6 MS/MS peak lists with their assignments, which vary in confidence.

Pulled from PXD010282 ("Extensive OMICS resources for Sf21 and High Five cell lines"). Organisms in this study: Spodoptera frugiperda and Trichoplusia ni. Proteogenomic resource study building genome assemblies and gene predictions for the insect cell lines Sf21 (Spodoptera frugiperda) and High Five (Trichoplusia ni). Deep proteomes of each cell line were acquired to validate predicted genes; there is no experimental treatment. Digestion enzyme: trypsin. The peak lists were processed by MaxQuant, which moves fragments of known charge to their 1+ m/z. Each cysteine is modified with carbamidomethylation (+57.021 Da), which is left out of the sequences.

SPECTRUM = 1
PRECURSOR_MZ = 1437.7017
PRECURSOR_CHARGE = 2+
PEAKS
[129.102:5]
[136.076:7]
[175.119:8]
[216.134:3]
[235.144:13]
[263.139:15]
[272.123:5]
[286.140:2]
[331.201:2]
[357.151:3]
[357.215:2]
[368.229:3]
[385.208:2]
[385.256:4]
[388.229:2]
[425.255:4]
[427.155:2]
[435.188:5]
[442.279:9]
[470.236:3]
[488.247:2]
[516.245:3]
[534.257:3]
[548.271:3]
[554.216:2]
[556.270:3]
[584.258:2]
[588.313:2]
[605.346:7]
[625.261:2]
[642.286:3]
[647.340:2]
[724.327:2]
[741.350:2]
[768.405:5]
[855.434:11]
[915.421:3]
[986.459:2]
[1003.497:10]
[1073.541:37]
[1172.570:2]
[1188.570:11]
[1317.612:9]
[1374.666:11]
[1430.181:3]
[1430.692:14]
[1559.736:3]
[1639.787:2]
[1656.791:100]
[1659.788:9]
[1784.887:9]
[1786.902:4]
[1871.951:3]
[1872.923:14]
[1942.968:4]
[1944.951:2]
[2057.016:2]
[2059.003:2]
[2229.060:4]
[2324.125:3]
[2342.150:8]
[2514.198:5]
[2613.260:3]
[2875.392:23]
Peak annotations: 175.119 y1, 385.256 y3, 442.279 y4, 605.346 y5, 768.405 y6, 855.434 y7, 1073.541 y9, 1188.570 y10, 1317.612 y11, 1430.692 y12, 1559.736 y13, 1656.791 y14, 1784.887 y15, 1942.968 y17, 2057.016 y18, 263.139 b2, 534.257 b5, 647.340 b6, 368.229 y3-NH3, 425.255 y4-NH3, 588.313 y5-NH3, 2324.125 y21-NH3, 516.245 b5-H2O, 915.421 b9-NH3, 986.459 b10-NH3, 235.144 a2, 216.134 internal-SK, 272.123 internal-VGD, 286.140 internal-GDL, 357.151 internal-GNNA, 385.208 internal-VGDL, 435.188 internal-YVGD, 584.258 internal-PELED, 136.076 immonium Y
Interpretation: VYVGDLGNNASKPELEDAFSYYGPLR, high, 99%

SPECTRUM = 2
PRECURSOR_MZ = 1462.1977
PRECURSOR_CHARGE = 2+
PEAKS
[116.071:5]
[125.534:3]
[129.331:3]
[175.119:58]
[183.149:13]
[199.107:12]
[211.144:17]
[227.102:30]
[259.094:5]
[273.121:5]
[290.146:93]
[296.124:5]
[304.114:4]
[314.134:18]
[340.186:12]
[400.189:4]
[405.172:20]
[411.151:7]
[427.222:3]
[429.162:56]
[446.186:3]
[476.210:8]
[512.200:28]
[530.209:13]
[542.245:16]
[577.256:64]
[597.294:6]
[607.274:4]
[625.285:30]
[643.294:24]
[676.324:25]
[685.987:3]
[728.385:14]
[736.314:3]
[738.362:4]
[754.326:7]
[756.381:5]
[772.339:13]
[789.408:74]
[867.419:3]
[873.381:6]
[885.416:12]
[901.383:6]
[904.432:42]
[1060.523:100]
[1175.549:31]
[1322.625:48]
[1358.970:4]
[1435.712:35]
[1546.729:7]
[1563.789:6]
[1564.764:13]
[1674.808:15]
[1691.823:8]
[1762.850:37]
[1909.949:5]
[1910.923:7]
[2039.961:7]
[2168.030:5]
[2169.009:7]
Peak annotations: 175.119 y1, 290.146 y2, 405.172 y3, 476.210 y4, 577.256 y5, 676.324 y6, 789.408 y7, 904.432 y8, 1060.523 y10, 1175.549 y11, 1322.625 y12, 1435.712 y13, 1563.789 y14, 1691.823 y15, 1762.850 y16, 1909.949 y17, 2168.030 y19, 211.144 b2, 340.186 b3, 427.222 b4, 542.245 b5, 643.294 b6, 756.381 b7, 885.416 b8, 273.121 y2-NH3, 1546.729 y14-NH3, 1674.808 y15-NH3, 625.285 b6-H2O, 738.362 b7-H2O, 867.419 b8-H2O, 183.149 a2, 728.385 a7, 199.107 internal-PE-CO, 227.102 internal-PE, 259.094 internal-EE, 296.124 internal-PES-H2O, 304.114 internal-SDT, 314.134 internal-PES, 429.162 internal-PESD, 530.209 internal-PESDT
Interpretation: LPESDTIEEFAQQLFDGVDLVTADDR, high, 99%

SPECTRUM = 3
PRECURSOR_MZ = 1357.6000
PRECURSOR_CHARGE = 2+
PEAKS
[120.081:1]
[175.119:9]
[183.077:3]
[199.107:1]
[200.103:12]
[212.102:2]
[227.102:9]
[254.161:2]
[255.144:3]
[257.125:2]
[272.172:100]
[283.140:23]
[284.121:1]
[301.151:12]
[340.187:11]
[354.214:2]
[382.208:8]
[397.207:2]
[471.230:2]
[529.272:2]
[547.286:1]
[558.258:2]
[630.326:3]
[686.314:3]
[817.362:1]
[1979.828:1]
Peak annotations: 175.119 y1, 272.172 y2, 529.272 y5, 630.326 y6, 200.103 b2, 301.151 b3, 254.161 y2-H2O, 255.144 y2-NH3, 183.077 b2-NH3, 283.140 b3-H2O, 284.121 b3-NH3, 382.208 b4-H2O, 199.107 internal-PE-CO, 227.102 internal-PE, 340.187 internal-PEL, 120.081 immonium F
Interpretation: AQTVPELM(ox)SQMFNSQNMMTAADPR, very low, 25%; else AQTVPELMSQM(ox)FNSQNMMTAADPR, very low, 25%; else AQTVPELMSQMFNSQNM(ox)MTAADPR, very low, 20%; else AQTVPELMSQMFNSQNMM(ox)TAADPR, very low, 20%
The site of the modification is ambiguous.

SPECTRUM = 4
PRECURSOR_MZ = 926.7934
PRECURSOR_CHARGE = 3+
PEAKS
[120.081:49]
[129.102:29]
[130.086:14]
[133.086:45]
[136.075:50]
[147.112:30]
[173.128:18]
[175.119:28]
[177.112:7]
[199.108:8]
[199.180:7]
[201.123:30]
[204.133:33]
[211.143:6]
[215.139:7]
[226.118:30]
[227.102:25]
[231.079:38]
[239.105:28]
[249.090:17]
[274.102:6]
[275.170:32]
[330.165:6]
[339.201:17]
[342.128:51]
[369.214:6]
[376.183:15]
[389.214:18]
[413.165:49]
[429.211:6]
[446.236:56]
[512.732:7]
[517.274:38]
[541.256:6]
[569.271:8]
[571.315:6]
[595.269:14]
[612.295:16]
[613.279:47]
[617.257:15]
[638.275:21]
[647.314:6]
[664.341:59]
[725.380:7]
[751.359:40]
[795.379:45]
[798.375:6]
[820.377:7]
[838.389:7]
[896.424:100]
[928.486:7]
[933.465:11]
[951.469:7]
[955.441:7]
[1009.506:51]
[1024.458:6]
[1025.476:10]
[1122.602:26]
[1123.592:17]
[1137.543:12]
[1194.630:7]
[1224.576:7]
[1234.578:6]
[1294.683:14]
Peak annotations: 147.112 y1, 204.133 y2, 275.170 y3, 389.214 y4, 446.236 y5, 517.274 y6, 664.341 y7, 795.379 y8, 896.424 y9, 1009.506 y10, 1122.602 y11, 1294.683 y13, 201.123 b2, 613.279 b6, 838.389 b8, 951.469 b9, 1224.576 b12, 129.102 y1-H2O, 130.086 y1-NH3, 429.211 y5-NH3, 647.314 y7-NH3, 595.269 b6-H2O, 820.377 b8-H2O, 933.465 b9-H2O, 173.128 a2, 199.108 internal-TP, 215.139 internal-LT, 226.118 internal-PQ, 227.102 internal-PE, 231.079 internal-M(ox)T-H2O, 249.090 internal-M(ox)T, 274.102 internal-SDA, 339.201 internal-PQI, 342.128 internal-PED, 413.165 internal-PEDA, 541.256 internal-PQISD, 612.295 internal-PQISDA, 638.275 internal-PEDAPQ, 120.081 immonium F
Interpretation: VTPEDAPQISDAIM(ox)TALLTMFAGNAGK, high, 99%

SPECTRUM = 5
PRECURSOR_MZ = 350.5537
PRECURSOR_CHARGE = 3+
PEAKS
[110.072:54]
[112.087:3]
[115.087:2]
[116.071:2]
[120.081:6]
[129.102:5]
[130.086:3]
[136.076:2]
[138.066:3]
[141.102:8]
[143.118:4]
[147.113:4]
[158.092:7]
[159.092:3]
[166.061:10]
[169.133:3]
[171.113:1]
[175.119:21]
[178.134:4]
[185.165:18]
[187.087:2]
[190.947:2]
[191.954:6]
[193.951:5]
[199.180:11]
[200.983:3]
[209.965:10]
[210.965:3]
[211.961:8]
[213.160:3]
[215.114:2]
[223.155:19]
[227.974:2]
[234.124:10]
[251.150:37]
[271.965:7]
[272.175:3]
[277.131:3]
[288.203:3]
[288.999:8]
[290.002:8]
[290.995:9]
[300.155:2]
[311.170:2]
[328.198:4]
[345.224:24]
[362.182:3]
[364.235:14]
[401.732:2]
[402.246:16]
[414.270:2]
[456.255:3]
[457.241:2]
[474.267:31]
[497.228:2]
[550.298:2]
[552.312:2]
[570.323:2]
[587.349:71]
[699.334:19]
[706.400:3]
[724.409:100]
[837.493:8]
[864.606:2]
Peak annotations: 175.119 y1, 288.203 y2, 345.224 y3, 474.267 y4, 587.349 y5, 724.409 y6, 837.493 y7, 213.160 b2, 158.092 y1-NH3, 328.198 y3-NH3, 456.255 y4-H2O, 457.241 y4-NH3, 570.323 y5-NH3, 706.400 y6-H2O, 185.165 a2, 143.118 internal-GL-CO, 171.113 internal-GL, 223.155 internal-LH-CO, 251.150 internal-LH, 300.155 internal-LEG, 364.235 internal-LLH, 110.072 immonium H, 112.087 immonium R-NH3
Interpretation: VLLHLEGLR, high, 99%

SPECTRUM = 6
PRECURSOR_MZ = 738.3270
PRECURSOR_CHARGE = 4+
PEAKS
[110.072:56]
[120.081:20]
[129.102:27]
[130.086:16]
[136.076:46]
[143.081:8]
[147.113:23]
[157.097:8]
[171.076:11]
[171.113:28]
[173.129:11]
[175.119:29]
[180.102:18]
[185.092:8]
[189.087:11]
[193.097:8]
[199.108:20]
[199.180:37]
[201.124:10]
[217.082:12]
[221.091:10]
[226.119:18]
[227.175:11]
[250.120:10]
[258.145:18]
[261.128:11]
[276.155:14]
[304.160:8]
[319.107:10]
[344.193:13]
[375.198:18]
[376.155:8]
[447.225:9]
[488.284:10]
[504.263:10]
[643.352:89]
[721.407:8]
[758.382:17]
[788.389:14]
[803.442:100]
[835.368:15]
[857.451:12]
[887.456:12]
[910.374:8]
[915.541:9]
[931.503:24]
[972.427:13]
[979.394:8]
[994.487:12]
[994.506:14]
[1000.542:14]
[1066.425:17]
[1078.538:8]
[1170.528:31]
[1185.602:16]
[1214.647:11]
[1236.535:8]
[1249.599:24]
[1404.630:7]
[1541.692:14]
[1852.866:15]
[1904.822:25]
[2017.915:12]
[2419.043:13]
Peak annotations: 147.113 y1, 276.155 y2, 504.263 y4, 835.368 y7, 972.427 y8, 1170.528 y10, 1404.630 y12, 1541.692 y13, 1904.822 y16, 2017.915 y17, 199.108 b2, 129.102 y1-H2O, 130.086 y1-NH3, 171.113 a2, 258.145 a3, 110.072 immonium H, 120.081 immonium F
Interpretation: TPSTDTDNTLSEFHSFPTHESDVEEK, fairly high, 90%